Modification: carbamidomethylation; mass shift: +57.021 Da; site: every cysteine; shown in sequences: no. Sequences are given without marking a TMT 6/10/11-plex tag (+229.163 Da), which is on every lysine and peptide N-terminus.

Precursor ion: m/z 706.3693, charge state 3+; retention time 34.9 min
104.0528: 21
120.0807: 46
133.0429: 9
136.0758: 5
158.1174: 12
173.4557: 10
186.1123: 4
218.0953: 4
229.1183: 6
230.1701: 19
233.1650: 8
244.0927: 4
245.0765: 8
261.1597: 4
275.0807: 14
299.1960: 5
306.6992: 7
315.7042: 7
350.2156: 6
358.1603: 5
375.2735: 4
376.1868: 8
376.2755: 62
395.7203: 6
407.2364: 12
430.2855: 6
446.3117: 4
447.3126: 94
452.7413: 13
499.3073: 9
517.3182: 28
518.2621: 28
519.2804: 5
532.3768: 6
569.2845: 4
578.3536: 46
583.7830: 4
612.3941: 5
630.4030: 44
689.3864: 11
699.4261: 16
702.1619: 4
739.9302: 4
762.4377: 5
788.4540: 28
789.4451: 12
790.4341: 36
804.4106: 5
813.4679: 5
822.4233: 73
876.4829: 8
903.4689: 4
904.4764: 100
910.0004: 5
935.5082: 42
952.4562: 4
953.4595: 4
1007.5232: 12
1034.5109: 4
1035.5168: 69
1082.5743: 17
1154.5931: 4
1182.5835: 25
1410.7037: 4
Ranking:
1. SLSLCNMFLDEMAK | 99%
Elemental formula: C86[13C]8H155N19[15N]2O27S3
Theoretical neutral mass: 2116.0773 Da
Error: +4.2 ppm
Matched intensity: 78%
Protein match: Nck-associated protein 1 (NCKAP1, Q9Y2A7)
Residues: 595-608
Peaks accounted for:
- imm(M), 104.0528
- imm(F), 120.0807
- imm(C(cam)), 133.0429
- int LD, 229.1183
- intact tag, 230.1701
- int FL-CO, 233.1650
- int DE, 245.0765
- int FL, 261.1597
- int CN, 275.0807
- int LDE, 358.1603
- int FLD, 376.1868
- y1, 376.2755
- b2, 430.2855
- y2, 447.3126
- b3-H2O, 499.3073
- b3, 517.3182
- y3, 578.3536
- b4-H2O, 612.3941
- b4, 630.4030
- y4-H2O, 689.3864
- a5, 762.4377
- b5, 790.4341
- y5-H2O, 804.4106
- y5, 822.4233
- a6, 876.4829
- b6, 904.4764
- y6, 935.5082
- a7, 1007.5232
- b7, 1035.5168
- y7, 1082.5743
- a8, 1154.5931
- b8, 1182.5835
- b10, 1410.7037

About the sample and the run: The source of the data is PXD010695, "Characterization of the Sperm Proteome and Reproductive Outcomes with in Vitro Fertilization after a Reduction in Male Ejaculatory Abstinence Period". The sample is from Homo sapiens. Conditions of this sample: material: sperm from semen; clinical group: normal. The proteins underwent trypsin digestion. Instrument: Orbitrap Fusion, HCD.